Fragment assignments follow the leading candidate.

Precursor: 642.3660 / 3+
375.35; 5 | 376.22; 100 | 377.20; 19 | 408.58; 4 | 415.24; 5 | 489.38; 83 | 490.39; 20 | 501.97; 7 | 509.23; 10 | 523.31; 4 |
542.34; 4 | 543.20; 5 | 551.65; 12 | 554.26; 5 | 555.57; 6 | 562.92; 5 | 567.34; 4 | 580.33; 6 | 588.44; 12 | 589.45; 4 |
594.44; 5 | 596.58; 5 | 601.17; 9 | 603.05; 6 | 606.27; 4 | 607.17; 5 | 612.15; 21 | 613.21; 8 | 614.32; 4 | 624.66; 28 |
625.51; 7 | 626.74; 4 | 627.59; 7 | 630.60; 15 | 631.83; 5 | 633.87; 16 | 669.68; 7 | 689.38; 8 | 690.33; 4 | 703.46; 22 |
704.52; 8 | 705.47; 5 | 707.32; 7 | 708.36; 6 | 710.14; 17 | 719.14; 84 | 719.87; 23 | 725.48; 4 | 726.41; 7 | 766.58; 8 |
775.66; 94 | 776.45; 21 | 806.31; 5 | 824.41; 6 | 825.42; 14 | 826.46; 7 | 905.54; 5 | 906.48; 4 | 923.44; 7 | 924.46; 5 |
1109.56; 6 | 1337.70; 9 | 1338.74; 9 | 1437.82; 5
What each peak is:
- y1 +K(+229.16), 376.22
- y2 +L, 489.38
- y3 +V, 588.44
- y4 +D, 703.46
- y7^2 +DAI, 501.97
- y8^2 +V, 551.65
- y9^2 +V, 601.17
- y13^2, 825.42
- b6, 725.48
- b7 +V, 824.41
- b8 +V, 923.44
- b10 +DA, 1109.56
- b12 +ID, 1337.70
- b13^2 +V, 719.14
- b14^2 +L, 775.66
- y8-H2O^2, 542.34
- b6-H2O, 707.32
- b8-H2O, 905.54
- b13-H2O^2, 710.14
- b14-H2O^2, 766.58
- b11^2 or b5, 612.15
- y1 13C, 377.20
- y2 13C, 490.39
- y3 13C, 589.45
- y4 13C, 704.52
Best match: EFFSTIVVDAIDVLK(+229.16)
Estimated probability: 0.99
PTMs: a TMT 6/10/11-plex tag on K15 | Formula: C88[13C]4H146N17[15N]O26 | Monoisotopic mass: 1924.0760 Da | Bond coverage: 9 of 14 | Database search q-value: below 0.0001 | Protein match: DNA-dependent protein kinase catalytic subunit (PRKDC, P78527) | Organism: Homo sapiens | Observed mass: 1924.076 Da | Residues the ladder does not order: E1-F2, F3-I6, D9-A10

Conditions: Organism: Homo sapiens. Chemoproteomic target identification for a tau-aggregate clearing compound: SH-SY5Y cells were treated with photoaffinity/alkyne probe compounds with or without excess competitor compound, and probe-labelled proteins were enriched and quantified by TMT multiplexing. The study aims to find the protein targets (e.g. ER thioredoxin-domain proteins) that mediate tau aggregate clearance. Recorded for this sample: strain: SH-SY5Y; material: cell lysate; extract: streptavidin enrichment of probe-labelled proteins. Peptides were generated by digestion with trypsin. Acquisition: CID on Orbitrap Fusion Lumos. Fragment masses are of low resolution, good to about 0.5 m/z.